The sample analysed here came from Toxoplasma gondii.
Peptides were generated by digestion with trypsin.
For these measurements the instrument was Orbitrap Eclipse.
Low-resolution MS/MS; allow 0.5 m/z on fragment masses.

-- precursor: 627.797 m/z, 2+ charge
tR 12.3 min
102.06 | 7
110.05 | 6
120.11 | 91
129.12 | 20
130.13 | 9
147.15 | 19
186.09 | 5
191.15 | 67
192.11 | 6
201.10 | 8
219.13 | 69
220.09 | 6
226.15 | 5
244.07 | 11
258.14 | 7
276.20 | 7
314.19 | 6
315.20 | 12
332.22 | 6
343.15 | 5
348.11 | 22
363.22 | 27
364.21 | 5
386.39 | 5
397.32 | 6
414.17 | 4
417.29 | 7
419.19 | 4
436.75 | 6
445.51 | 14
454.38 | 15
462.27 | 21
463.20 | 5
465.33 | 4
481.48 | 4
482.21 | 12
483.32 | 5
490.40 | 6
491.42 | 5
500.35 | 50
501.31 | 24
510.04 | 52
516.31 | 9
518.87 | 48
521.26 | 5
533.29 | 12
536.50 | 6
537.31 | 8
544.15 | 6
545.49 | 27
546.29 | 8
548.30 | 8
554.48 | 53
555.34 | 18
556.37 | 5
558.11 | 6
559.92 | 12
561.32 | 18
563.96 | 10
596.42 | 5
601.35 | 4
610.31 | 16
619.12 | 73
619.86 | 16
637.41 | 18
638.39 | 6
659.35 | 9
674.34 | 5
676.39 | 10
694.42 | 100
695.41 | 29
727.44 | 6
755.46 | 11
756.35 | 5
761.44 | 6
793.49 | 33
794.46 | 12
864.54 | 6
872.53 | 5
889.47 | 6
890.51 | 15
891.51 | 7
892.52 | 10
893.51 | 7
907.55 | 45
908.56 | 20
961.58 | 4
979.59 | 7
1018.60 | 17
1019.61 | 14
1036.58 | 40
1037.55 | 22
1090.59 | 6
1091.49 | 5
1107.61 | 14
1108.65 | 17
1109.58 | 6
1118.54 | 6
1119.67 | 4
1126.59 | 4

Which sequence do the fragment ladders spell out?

The neutral mass is 1253.579 Da for the 2+ precursor at m/z 627.797.

Take water plus a proton (19.018) as the start and read the y series from the C-terminus:
y1 147.15: +128.13 = K/Q
y2 276.20: +129.05 = E
y3 363.22: +87.02 = S
y4 500.35: +137.13 = H
y5 637.41: +137.06 = H
y6 694.42: +57.01 = G
y7 793.49: +99.07 = V
y8 907.55: +114.06 = N
y9 1036.58: +129.03 = E
y10 1107.61: +71.03 = A
MH+ - last y ion: 146.98 = F

b-ion ladder, read starting at the N-terminus, from a single proton (1.007):
b2 219.13: +218.12 = a gap (could be A + F, or A + M(+15.99), or M + S, in either order)
b4 462.27: +243.14 = a gap (could be D + K/Q, or E + N, or G + W, or R + S, in either order)
b5 561.32: +99.05 = V
b7 755.46: +194.14 = a gap (could be G + H, or P + P, in either order)
b8 892.52: +137.06 = H
b9 979.59: +87.07 = S
b10 1108.65: +129.06 = E
Subtract the last b ion from the whole peptide (MH+, less water): 127.93 = K/Q

This spectrum was matched to FAENVGHHSEK, which has a computed mass of 1253.579 Da. The ladders do not distinguish K from Q.

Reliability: 99%
Fragment matches: 110.05 (immonium H), 129.12 (y1-H2O), 147.15 (y1), 191.15 (a2), 201.10 (b2-H2O), 219.13 (b2), 258.14 (y2-H2O), 276.20 (y2), 348.11 (b3 or y6++), 363.22 (y3), 364.21 (y3 13C), 397.32 (y7++), 454.38 (y8++), 462.27 (b4), 463.20 (b4 13C), 500.35 (y4), 518.87 (y9++), 545.49 (y10-H2O++), 554.48 (y10++), 561.32 (b5), 601.35 (b6-NH3), 619.12 (precursor-H2O++), 637.41 (y5), 638.39 (y5 13C), 676.39 (y6-H2O), 694.42 (y6), 695.41 (y6 13C), 727.44 (a7), 755.46 (b7), 756.35 (b7 13C), 793.49 (y7), 794.46 (y7 13C), 889.47 (y8-H2O), 890.51 (y8-NH3), 891.51 (y8-NH3 13C), 892.52 (b8), 893.51 (b8 13C), 907.55 (y8), 908.56 (y8 13C), 961.58 (b9-H2O), 979.59 (b9), 1036.58 (y9), 1037.55 (y9 13C), 1107.61 (y10), 1108.65 (b10), 1109.58 (b10 13C)